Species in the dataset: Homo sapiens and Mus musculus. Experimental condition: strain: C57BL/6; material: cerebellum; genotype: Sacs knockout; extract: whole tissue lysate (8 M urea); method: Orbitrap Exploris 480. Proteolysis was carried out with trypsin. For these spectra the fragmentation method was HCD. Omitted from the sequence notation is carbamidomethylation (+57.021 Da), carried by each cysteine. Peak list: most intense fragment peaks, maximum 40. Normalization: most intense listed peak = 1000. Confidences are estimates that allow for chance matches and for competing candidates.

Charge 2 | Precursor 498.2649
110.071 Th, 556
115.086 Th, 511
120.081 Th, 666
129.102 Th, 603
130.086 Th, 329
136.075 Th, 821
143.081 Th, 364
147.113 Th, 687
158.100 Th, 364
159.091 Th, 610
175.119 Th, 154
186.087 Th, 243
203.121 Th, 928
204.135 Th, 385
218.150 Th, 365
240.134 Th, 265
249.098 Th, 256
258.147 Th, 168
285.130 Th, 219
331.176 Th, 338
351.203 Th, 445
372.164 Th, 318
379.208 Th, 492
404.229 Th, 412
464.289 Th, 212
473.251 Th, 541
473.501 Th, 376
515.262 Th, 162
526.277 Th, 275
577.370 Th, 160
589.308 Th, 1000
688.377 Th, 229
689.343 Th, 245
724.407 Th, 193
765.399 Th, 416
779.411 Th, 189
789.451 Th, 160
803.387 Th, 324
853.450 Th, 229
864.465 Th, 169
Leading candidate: AAEM[Oxidation]LLFGK, probability 99%
Modifications: oxidation on M4
Chemical formula: C45H74N10O13S
Precursor mass error: -0.5 ppm
Fragment matches:
110.071 Th, 556 unknown
115.086 Th, 511 a2
120.081 Th, 666 immonium F
129.102 Th, 603 y1-H2O
130.086 Th, 329 y1-NH3
136.075 Th, 821 unknown
143.081 Th, 364 b2
147.113 Th, 687 y1
158.100 Th, 364 unknown
159.091 Th, 610 unknown
175.119 Th, 154 unknown
186.087 Th, 243 unknown
203.121 Th, 928 unknown
204.135 Th, 385 y2
218.150 Th, 365 unknown
240.134 Th, 265 unknown
249.098 Th, 256 unknown
258.147 Th, 168 unknown
285.130 Th, 219 unknown
331.176 Th, 338 unknown
351.203 Th, 445 y3
372.164 Th, 318 unknown
379.208 Th, 492 unknown
404.229 Th, 412 unknown
464.289 Th, 212 y4
473.251 Th, 541 unknown
473.501 Th, 376 unknown
515.262 Th, 162 unknown
526.277 Th, 275 unknown
577.370 Th, 160 y5
589.308 Th, 1000 unknown
688.377 Th, 229 unknown
689.343 Th, 245 unknown
724.407 Th, 193 y6
765.399 Th, 416 unknown
779.411 Th, 189 unknown
789.451 Th, 160 y7-CH4SO
803.387 Th, 324 unknown
853.450 Th, 229 y7
864.465 Th, 169 unknown
Likely interfering peptide: IQHFYNVGQWAK/3 at m/z 497.59, with y2 218.15, b3 379.21, y3 404.23, b4 526.28, y5 589.31, y6 688.38, b5 689.34, b6 803.39